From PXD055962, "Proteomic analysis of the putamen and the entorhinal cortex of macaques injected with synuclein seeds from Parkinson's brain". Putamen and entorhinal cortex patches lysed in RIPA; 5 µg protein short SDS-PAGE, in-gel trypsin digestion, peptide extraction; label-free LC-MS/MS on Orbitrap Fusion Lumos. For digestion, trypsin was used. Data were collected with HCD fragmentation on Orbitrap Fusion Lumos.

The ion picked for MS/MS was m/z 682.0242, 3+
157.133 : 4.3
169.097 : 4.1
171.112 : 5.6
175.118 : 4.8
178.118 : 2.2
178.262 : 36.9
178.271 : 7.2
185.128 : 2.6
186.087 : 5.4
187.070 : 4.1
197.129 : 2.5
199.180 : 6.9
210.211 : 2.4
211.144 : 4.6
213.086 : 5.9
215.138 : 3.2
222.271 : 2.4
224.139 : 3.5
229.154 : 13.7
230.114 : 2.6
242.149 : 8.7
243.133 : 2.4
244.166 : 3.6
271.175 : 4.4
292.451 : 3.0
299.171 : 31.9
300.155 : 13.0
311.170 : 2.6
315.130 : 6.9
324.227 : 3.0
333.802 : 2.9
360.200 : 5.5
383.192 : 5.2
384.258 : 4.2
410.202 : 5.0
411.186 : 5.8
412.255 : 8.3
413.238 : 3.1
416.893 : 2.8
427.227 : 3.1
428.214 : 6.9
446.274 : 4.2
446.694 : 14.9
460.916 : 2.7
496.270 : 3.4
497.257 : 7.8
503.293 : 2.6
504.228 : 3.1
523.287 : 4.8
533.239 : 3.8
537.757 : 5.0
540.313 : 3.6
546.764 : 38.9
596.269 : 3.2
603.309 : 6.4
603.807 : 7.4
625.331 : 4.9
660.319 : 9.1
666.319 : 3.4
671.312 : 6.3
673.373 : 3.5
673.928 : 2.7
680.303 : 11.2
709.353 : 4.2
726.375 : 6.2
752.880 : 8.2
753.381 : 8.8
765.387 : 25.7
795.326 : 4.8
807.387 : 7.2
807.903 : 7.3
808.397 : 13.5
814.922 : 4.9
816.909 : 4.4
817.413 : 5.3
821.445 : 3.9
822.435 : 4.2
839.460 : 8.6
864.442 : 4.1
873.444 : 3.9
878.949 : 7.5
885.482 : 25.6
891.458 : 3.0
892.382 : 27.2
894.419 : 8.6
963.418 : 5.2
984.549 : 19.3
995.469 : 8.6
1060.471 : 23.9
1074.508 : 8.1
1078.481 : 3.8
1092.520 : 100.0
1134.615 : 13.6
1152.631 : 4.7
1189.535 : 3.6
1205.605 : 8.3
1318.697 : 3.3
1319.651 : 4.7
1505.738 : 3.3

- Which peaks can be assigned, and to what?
  175.118 [y1 +R], 360.200 [y3 +QG], 497.257 [y4 +H], 660.319 [y5 +Y], 807.387 [y6 +F], 894.419 [y7 +S], 995.469 [y8 +T], 1092.520 [y9 +P], 546.764 [y9^2+], 1205.605 [y10 +I], 603.309 [y10^2+], 1318.697 [y11 +I], 752.880 [y13^2+ +GE], 816.909 [y14^2+ +Q], 873.444 [y15^2+ +L], 171.112 [b2 +IG], 299.171 [b3 +Q], 412.255 [b4 +L], 540.313 [b5 +Q], 726.375 [b7 +GE], 839.460 [b8 +I], 1074.508 [y9-18], 537.757 [y9-18^2+], 807.903 [y14-18^2+], 808.397 [y14-17^2+], 864.442 [y15-18^2+], 523.287 [b5-17], 709.353 [b7-17], 821.445 [b8-18], 822.435 [b8-17], 271.175 [a3], 384.258 [a4], 186.087 [int(GQ)], 187.070 [int(GE)], 211.144 [int(IP)], 215.138 [int(EI-28)], 242.149 [int(QL)], 243.133 [int(EI)], 300.155 [int(GEI)], 315.130 [int(QGE)], 324.227 [int(IIP)], 413.238 [int(GEII)], 427.227 [int(GQLQ)], 428.214 [int(LQGE)], 596.269 [int(PTSFY)], 603.807 [y10^2+ isotope], 753.381 [y13^2+ isotope], 817.413 [y14^2+ isotope]

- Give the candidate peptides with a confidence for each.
  IGQLQGEIIPTSFYHQGR (confidence 99%)
Further peaks fit a co-eluting peptide: KGFIGPGIDVPAPDMSTGER [z=3] - 446.274 [b4], 503.293 [b5], 680.303 [y6], 795.326 [y7], 885.482 [b9], 892.382 [y8], 963.418 [y9], 984.549 [b10], 1060.471 [y10]